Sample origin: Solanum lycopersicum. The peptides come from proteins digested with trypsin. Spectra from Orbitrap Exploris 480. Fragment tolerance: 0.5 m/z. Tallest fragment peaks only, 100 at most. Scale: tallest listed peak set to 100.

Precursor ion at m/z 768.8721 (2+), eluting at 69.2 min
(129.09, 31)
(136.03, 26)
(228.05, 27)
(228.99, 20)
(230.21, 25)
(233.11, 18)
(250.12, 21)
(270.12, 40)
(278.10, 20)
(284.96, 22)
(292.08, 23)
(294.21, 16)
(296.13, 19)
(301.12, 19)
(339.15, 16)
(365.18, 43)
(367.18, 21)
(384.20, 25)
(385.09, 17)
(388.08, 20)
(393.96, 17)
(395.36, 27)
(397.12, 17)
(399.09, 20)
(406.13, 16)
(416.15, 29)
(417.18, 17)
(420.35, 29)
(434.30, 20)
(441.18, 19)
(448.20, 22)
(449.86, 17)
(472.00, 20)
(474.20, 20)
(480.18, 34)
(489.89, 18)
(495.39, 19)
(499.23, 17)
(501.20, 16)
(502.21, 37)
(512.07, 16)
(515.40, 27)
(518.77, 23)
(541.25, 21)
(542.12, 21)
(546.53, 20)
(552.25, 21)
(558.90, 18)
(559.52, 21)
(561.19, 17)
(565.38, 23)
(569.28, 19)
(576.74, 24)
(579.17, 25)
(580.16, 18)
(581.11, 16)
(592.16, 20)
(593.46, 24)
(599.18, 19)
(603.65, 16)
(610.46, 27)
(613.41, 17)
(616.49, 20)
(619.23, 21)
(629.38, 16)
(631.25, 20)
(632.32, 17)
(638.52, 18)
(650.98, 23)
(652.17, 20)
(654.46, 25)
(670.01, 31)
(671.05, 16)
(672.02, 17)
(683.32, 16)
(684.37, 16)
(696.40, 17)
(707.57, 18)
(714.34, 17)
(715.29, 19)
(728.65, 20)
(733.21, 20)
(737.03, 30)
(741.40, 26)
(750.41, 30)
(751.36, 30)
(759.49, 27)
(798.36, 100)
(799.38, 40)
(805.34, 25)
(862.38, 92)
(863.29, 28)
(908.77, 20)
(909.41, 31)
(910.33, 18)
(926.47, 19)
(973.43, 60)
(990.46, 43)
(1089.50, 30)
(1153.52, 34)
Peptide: VGLNYQGPEVDAM[Oxidation]K 99%
Calculated mass: 1535.7290 Da
Mass error: +0.4 ppm
Cleavages seen: 9 of 13
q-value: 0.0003
Source protein: SEC7 domain-containing protein (A0A3Q7GH03)
Organism: Solanum lycopersicum
Matched peaks: 294.21 (y2), 365.18 (y3), 480.18 (y4), 579.17 (y5), 805.34 (y7), 862.38 (y8), 990.46 (y9), 1153.52 (y10), 270.12 (b3), 384.20 (b4), 973.43 (y9-NH3), 367.18 (b4-NH3), 714.34 (b7-H2O), 715.29 (b7-NH3), 129.09 (a2), 136.03 (Imm-Y), 863.29 (y8 13C)